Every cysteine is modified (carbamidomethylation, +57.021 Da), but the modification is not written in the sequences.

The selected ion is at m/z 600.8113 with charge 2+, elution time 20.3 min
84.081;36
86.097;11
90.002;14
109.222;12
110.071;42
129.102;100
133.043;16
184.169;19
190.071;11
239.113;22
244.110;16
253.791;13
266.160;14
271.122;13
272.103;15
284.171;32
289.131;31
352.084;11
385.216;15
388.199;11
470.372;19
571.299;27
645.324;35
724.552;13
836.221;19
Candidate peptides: {"CKVEIWTHK": 0.99}
PTMs: only the fixed ones | Molecular formula: C54H85N15O14S | Theoretical neutral mass: 1199.6121 Da | Backbone bonds with an ion: 5 of 8 | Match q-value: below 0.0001 | Protein: Putative pterin-4-alpha-carbinolamine dehydratase (NITMOv2_0037, A0A0K2G692) | Precursor neutral mass: 1199.608 Da | Residues whose order the peaks leave open: C1-K2, E4-I5, H8-K9
What each peak is:
284.171  y(2)
385.216  y(3)
571.299  y(4)
289.131  b(2)
388.199  b(3)
129.102  y(1)-H2O
266.160  y(2)-H2O
271.122  b(2)-H2O
272.103  b(2)-NH3
133.043  a(1)
84.081  immonium K-NH3
86.097  immonium L/I
110.071  immonium H

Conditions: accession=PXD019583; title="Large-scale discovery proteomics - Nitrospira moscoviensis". The sample was prepared from Nitrospira moscoviensis. Deep discovery proteomics of the nitrite-oxidizing bacterium Nitrospira moscoviensis grown on nitrite in a membrane bioreactor, to confirm expression of a genome-scale metabolic model. A soluble/whole-cell protein digest was split into 8 high pH reversed-phase fractions, and a membrane protein fraction was digested with five protease schemes; each was injected in duplicate. The sample: run type: fraction series; strain: M-1; genome: NZ_CP011801.1; material: cells; medium: NOB mineral salts medium with nitrite; setting: membrane bioreactor, steady state; extract: soluble protein fraction, high pH reversed-phase fractionated; fraction: high pH fraction 8. Enzyme: trypsin. These spectra were measured on Q Exactive.